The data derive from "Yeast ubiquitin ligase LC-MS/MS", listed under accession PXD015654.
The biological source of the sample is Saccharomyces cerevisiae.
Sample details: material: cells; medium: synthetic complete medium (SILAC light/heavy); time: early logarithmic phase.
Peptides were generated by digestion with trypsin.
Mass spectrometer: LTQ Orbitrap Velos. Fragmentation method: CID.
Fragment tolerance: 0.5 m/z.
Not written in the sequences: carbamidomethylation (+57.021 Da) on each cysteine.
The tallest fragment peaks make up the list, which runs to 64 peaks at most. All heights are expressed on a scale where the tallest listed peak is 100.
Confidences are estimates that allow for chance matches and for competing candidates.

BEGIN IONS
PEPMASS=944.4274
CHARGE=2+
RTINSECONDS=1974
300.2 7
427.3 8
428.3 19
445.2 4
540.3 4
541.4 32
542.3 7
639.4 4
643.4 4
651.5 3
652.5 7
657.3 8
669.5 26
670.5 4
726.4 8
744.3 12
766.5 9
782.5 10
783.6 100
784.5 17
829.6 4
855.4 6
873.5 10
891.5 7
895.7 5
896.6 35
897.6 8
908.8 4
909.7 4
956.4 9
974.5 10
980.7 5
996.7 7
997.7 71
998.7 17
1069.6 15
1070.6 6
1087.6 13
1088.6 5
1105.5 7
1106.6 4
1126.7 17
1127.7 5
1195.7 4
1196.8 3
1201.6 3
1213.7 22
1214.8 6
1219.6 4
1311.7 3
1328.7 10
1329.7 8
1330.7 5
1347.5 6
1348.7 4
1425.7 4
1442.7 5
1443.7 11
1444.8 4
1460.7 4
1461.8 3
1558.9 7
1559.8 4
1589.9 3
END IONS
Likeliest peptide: ETVDDDSETLNQLQDR[Label:13C(6)15N(4)]
Confidence: 99%
Molecular formula: C68[13C]6H120N18[15N]4O35
Monoisotopic mass: 1886.8369 Da
Explained intensity: 82%
Bond coverage: 13 of 15
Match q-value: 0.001
Assigned peaks:
300.2 → y2
427.3 → b4-H2O
428.3 → y3
445.2 → b4
541.4 → y4
651.5 → y5-H2O
652.5 → y5-NH3
657.3 → b6-H2O
669.5 → y5
670.5 → y5+i
744.3 → b7-H2O
766.5 → y6-NH3
783.6 → y6
784.5 → y6+i
829.6 → y14(2+)
873.5 → b8-H2O
891.5 → b8
896.6 → y7
897.6 → y7+i
974.5 → b9-H2O
997.7 → y8
998.7 → y8+i
1087.6 → b10-H2O
1088.6 → b10-H2O+i
1105.5 → b10
1106.6 → b10+i
1126.7 → y9
1127.7 → y9+i
1195.7 → y10-H2O
1201.6 → b11-H2O
1213.7 → y10
1214.8 → y10+i
1219.6 → b11
1311.7 → y11-NH3
1328.7 → y11
1347.5 → b12
1348.7 → b12+i
1425.7 → y12-H2O
1442.7 → b13-H2O
1443.7 → y12 or b13-NH3
1460.7 → b13
1461.8 → b13+i
1558.9 → y13
1559.8 → y13+i